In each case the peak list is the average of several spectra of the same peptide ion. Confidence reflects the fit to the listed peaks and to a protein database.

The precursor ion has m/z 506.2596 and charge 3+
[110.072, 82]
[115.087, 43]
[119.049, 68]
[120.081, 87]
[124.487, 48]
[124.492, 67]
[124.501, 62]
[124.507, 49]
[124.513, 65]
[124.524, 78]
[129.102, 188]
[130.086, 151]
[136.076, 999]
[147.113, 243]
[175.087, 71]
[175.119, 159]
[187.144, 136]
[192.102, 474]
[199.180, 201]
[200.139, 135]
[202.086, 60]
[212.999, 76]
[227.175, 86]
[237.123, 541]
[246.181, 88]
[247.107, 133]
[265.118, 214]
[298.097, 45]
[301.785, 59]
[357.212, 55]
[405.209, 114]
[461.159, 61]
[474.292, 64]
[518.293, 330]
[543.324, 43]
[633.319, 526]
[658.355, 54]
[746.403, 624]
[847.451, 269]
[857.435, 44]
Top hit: IIAADNGDAW[+15.9949]VEVK
Probability correct: 90%
Mods: oxidation on W10
Molecular formula: C67H105N17O23
Protein's organism: Escherichia coli
Assigned peaks:
- 129.102: y1-H2O
- 130.086: y1-NH3
- 147.113: y1
- 199.180: a2
- 227.175: b2
- 246.181: y2
- 357.212: y3-H2O
- 474.292: y4
- 658.355: y5-H2O

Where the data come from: organism=Escherichia coli. Precursors were fragmented using HCD.